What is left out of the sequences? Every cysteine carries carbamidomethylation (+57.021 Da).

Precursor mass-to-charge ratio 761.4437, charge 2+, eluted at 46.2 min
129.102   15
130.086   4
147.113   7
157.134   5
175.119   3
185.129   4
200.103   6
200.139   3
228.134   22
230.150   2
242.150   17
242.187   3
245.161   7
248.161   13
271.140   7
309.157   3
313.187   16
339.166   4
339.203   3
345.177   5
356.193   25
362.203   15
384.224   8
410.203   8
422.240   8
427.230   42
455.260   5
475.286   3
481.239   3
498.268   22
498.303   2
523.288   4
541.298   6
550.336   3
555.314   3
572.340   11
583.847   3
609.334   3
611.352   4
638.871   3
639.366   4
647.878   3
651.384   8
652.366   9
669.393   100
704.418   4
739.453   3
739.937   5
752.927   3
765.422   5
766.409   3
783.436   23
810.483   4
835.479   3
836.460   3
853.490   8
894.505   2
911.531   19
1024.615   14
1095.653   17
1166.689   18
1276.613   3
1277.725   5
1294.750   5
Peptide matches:
  [Carbamyl]-ALQAALKNPPINTK (confidence 0.99)
Modified residues: carbamylation on the N-terminus
Elemental formula: C67H116N20O20
Precursor error: +3.5 ppm
Bond coverage: 13 of 13
From protein: Actin-related protein 2/3 complex subunit 5 (ARPC5, O15511)
Protein positions: 54-67
Protein's organism: Homo sapiens
Observed mass: 1520.873 Da
Order not shown by the fragments: none
Peak annotations: y6 (669.393), b4 (427.230), b3 (356.193), y7 (783.436), b2 (228.134), b5 (498.268), y8 (911.531), y11 (1166.689), int(LQ) (242.150), y10 (1095.653), int(LQA) (313.187), y1-H2O (129.102), y3 (362.203), y9 (1024.615), y2 (248.161), y5 (572.340), y6-NH3 (652.366), y6-H2O (651.384), b8 (853.490), int(LQAA) (384.224), int(NPPI) (422.240), b4-NH3 (410.203), int(QAA) (271.140), y1 (147.113), int(QA) (200.103), y3-NH3 (345.177), y12 (1294.750), y7-H2O (765.422), y12-NH3 (1277.725), int(AL-CO) (157.134), y12-NH3²⁺ (639.366), y13²⁺ (704.418), int(AL) (185.129), y1-NH3 (130.086), b6 (611.352), int(PPINT) (523.288), b3-NH3 (339.166), b8-H2O (835.479), a2 (200.139), y11²⁺ (583.847), y4 (475.286), b8-NH3 (836.460), y7-NH3 (766.409), b5-NH3 (481.239), precursor-NH3²⁺ (752.927), y5-NH3 (555.314), y12²⁺ (647.878), int(LK) (242.187), b7 (739.453), int(NPP) (309.157), y12-H2O²⁺ (638.871), y8-NH3 (894.505), y2-H2O (230.150)

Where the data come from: Species: Homo sapiens. For these spectra the fragmentation method was HCD.